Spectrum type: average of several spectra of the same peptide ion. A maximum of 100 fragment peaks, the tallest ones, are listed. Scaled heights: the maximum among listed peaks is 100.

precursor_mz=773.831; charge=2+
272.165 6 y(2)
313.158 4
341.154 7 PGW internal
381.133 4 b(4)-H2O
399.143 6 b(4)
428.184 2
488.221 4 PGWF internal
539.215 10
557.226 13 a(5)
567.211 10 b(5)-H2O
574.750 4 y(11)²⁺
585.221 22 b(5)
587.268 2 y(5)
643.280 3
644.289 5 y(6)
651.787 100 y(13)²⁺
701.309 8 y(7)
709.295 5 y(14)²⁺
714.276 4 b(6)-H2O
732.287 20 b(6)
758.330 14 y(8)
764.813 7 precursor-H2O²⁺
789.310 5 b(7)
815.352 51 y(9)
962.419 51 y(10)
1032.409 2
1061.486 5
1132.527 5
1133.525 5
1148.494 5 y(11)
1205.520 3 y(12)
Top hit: EDPGWFGGGGGEEPR
Certainty: near certain, 99%
Molecular formula: C67H91N19O24
Explained intensity: 91%

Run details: This one is from Zea mays. Acquired with CID fragmentation.